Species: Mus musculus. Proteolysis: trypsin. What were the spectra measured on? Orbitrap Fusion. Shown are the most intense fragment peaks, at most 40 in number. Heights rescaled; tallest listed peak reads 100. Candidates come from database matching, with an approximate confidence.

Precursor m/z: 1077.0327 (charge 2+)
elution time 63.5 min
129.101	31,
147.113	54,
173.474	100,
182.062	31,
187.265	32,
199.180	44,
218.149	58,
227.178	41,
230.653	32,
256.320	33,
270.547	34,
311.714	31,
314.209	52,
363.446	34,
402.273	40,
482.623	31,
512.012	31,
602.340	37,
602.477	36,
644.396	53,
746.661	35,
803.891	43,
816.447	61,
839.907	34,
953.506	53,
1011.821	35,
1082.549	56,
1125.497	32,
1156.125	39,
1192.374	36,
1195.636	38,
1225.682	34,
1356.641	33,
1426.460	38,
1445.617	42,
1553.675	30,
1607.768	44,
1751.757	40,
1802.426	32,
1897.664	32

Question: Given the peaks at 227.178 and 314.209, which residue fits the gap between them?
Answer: The step is 87.031; serine (S) has residue mass 87.032 and matches it.

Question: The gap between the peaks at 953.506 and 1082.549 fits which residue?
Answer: Delta = 129.043; match: glutamate (E) (residue mass 129.043).

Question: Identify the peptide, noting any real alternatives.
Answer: LLSYASYC[+57.0215]IEHGDLELAAK
How sure: confident

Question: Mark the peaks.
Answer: 147.11 = y1, 218.15 = y2, 402.27 = y4, 644.40 = y6, 816.45 = y8, 953.51 = y9, 1082.55 = y10, 1195.64 = y11, 227.18 = b2, 314.21 = b3, 129.10 = y1-H2O, 199.18 = a2